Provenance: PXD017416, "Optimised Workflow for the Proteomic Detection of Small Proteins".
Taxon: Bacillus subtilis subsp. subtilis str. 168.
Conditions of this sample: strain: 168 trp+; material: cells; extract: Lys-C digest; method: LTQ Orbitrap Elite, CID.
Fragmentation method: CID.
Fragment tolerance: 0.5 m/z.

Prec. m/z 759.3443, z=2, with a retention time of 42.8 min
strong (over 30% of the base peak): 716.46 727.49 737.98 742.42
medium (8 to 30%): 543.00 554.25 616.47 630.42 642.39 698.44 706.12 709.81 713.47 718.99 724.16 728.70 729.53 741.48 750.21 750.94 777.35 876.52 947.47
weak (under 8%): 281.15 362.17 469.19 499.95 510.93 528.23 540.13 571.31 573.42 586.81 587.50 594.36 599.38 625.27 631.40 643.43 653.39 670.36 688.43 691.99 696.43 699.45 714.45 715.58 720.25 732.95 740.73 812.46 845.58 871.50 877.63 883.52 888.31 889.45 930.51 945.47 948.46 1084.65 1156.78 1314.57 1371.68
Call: (+43.01)-GGEFHAVM(+15.99)GPNGTGK 70%
Observed mass: 1516.674 Da
Peak identities: 362.17 = y4; 543.00 = y11(2+); 554.25 = b5-NH3; 571.31 = b5; 573.42 = y6; 616.47 = y12(2+); 630.42 = y7; 631.40 = y7 13C; 642.39 = b6; 643.43 = b6 13C; 709.81 = y14(2+); 713.47 = a7; 741.48 = b7; 750.21 = precursor-H2O(2+); 777.35 = y8; 876.52 = y9; 877.63 = y9 13C; 888.31 = b8; 889.45 = b8 13C; 930.51 = y10-NH3; 945.47 = b9; 947.47 = y10; 948.46 = y10 13C; 1084.65 = y11; 1314.57 = b13; 1371.68 = b14